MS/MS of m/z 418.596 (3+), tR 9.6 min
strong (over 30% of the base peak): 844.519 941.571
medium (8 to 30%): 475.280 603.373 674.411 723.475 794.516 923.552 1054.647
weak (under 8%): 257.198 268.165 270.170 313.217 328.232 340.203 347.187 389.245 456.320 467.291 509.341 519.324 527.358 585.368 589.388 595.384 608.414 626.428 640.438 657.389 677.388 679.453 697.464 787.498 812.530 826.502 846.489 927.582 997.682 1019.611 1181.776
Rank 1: AKLPGIAKKKAE - 0.99
Molecular formula: C57H104N16O15
Bond coverage: 8 of 11
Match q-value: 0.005
From protein: Reticulon-3 (Rtn3, Q6RJR6)
Precursor neutral mass: 1252.766 Da
Order taken from the database: A1-K2, K10-E12
Fragment ions: 257.20 is int(KK), 268.17 is int(LPG), 313.22 is b3, 328.23 is int(AKK), 347.19 is y3, 456.32 is int(AKKK), 467.29 is b5, 475.28 is y4, 509.34 is b10-18^2+, 585.37 is y5-18, 595.38 is int(PGIAKK), 603.37 is y5, 657.39 is y6-17, 674.41 is y6, 787.50 is y7, 826.50 is y8-18, 844.52 is y8, 923.55 is y9-18, 941.57 is y9, 1054.65 is y10

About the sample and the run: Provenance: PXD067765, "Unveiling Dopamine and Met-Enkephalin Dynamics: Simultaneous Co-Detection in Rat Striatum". The sample material stems from Rattus norvegicus. Experimental condition: material: striatal slice releasate; extract: C18 microbead capture. Enzyme: none (no digestion step). Mass spectrometer used: timsTOF Pro 2.